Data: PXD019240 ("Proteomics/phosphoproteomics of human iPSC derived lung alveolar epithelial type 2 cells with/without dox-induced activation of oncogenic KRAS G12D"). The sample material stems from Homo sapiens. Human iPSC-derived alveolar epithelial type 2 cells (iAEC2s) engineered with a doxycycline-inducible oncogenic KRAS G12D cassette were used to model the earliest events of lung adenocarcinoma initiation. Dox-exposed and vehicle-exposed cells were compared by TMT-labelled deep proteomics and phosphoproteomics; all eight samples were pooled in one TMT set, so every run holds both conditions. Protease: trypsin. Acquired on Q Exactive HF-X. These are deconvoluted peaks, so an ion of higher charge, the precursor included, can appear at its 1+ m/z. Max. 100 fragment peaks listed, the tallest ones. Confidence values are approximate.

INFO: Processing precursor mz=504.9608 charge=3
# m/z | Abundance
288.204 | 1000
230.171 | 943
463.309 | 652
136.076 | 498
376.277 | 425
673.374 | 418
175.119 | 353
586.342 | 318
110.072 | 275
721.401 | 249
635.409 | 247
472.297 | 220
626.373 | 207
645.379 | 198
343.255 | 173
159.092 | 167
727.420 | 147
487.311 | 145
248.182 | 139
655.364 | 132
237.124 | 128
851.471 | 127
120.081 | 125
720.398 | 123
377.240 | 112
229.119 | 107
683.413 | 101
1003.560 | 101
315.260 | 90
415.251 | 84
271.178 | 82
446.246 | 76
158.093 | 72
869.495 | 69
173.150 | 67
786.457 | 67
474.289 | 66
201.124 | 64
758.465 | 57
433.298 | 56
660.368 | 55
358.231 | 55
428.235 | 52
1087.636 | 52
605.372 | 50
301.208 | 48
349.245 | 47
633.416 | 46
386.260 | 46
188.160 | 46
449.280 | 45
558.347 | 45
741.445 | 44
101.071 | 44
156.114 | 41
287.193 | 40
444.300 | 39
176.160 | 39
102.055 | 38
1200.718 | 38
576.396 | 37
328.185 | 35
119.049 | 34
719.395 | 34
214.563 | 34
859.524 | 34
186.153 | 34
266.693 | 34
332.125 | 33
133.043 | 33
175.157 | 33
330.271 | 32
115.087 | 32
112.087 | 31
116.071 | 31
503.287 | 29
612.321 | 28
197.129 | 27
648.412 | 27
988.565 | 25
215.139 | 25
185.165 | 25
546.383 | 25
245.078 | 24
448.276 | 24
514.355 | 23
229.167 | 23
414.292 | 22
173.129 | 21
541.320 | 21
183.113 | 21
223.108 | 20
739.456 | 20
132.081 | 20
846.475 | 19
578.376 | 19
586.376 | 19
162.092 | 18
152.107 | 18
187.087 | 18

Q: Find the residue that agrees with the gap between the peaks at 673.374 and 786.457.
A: The spacing of 113.083 matches leucine or isoleucine (L/I), whose residue mass is 113.084.

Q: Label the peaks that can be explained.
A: {"376.277": "y1 +K[+229.1629]", "463.309": "y2 +S", "626.373": "y3 +Y", "727.420": "y4 +T", "343.255": "b1 +[+229.1629]-I", "472.297": "b2 +E", "586.342": "b3 +N", "673.374": "b4 +S", "786.457": "b5 +L", "655.364": "b4-H2O", "869.495": "b6-H2O", "315.260": "a1", "444.300": "a2", "558.347": "a3", "645.379": "a4", "758.465": "a5", "102.055": "imm E", "136.076": "imm Y", "230.171": "tag ion"}

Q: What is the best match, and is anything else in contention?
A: [+229.1629]-IENSLTYSK[+229.1629] - 99%

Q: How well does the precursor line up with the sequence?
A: Expected m/z 504.9606; deviation +0.3 ppm.

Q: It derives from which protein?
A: ELMO domain-containing protein 2 (ELMOD2, Q8IZ81), residues 47 to 55.

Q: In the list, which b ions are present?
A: b1, b2, b3, b4 and b5.

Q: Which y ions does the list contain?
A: y1, y2, y3 and y4.